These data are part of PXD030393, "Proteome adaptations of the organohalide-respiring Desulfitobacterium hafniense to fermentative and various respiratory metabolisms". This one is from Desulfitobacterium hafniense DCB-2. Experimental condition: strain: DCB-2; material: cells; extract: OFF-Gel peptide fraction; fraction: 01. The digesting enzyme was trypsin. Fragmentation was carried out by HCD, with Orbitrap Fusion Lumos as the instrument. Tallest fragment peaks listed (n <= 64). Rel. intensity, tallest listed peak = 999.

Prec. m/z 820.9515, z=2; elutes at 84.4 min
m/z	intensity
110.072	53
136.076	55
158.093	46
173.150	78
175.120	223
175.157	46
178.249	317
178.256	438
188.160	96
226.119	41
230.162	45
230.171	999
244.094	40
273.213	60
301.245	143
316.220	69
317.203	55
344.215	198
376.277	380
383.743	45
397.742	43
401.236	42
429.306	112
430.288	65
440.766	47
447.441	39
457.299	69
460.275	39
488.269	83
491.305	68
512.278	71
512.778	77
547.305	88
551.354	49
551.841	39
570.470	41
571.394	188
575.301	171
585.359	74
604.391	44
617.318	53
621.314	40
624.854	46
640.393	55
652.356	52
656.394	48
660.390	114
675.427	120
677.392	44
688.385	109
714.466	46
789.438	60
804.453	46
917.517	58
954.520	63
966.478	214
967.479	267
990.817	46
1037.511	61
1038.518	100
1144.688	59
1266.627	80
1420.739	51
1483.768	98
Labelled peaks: y1 376.28 | y2 491.31 | y3 604.39 | y4 675.43 | b1 344.22 | b2 401.24 | b3 488.27 | b4 575.30 | b5 688.39 | b7 966.48 | b8 1037.51 | a1 316.22 | a3 460.28 | a4 547.31 | a5 660.39 | immonium Y 136.08 | whole tag 230.17
Candidate: (tmt)-NGSSIYDALDK(tmt) [very strong]
Formula: C66[13C]8H119N15[15N]2O24; Precursor mass error: +3.7 ppm; Bond coverage: 9 of 10; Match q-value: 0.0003; From protein: Uncharacterized protein (Dhaf_3062, B8G024); Protein positions: 289-299; Residues whose order the peaks leave open: Y6-D7